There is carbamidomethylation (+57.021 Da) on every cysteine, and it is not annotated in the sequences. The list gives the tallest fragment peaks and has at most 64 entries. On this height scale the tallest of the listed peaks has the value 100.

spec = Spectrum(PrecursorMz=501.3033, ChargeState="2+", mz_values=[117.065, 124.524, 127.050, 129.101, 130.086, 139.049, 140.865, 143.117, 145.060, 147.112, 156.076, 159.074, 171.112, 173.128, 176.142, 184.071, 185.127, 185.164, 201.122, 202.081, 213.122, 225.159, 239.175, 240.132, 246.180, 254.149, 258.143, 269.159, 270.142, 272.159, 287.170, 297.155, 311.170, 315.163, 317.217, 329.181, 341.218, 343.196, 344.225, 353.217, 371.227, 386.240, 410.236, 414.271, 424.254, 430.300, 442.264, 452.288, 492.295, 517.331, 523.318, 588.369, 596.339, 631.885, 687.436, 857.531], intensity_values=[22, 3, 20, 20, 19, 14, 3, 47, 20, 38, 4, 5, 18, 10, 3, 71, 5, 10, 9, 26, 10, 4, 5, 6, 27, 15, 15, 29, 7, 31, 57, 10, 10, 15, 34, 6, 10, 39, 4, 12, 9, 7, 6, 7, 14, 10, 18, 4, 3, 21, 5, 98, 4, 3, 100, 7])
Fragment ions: [(147.112, "y1 +K"), (246.180, "y2 +V"), (317.217, "y3 +A"), (430.300, "y4 +I"), (517.331, "y5 +S"), (588.369, "y6 +A"), (687.436, "y7 +V"), (344.225, "y7++"), (145.060, "b2 +GS"), (202.081, "b3 +G"), (315.163, "b4 +L"), (129.101, "y1-H2O"), (130.086, "y1-NH3"), (127.050, "b2-H2O"), (184.071, "b3-H2O"), (297.155, "b4-H2O"), (117.065, "a2"), (287.170, "a4"), (492.295, "p-H2O++"), (143.117, "internal GL-CO"), (159.074, "internal AS"), (171.112, "internal GL"), (173.128, "internal SI-CO"), (185.127, "internal IA"), (201.122, "internal SI"), (240.132, "internal SGL-H2O"), (254.149, "internal ASI-H2O"), (258.143, "internal SGL"), (272.159, "internal ASI"), (341.218, "internal GLVA"), (343.196, "internal ASIA"), (371.227, "internal LVAS")]
Possible sequences:
1. GSGLVASIAVK (confident, 99%)
Formula: C44H80N12O14; Mass error: +0.4 ppm; Intensity explained: 81%; Bonds covered: 9 of 10

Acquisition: Sample: Saccharomycopsis capsularis. Cells scraped from sporulation plates; PreOmics iST lysis, reduction, alkylation, LysC/trypsin digestion, with or without iST fractionation; C18 nanoLC (60 or 180 min) on Q Exactive, data-dependent top-12 HCD. Sample conditions: strain: CBS 5064; material: cells; treatment: sporulation conditions; medium: YM agar; time: 24 days at 25 °C. The proteins were cleaved with trypsin. Acquired on Q Exactive. Multiply charged fragments may be listed at their singly charged m/z, since the data were charge-deconvoluted.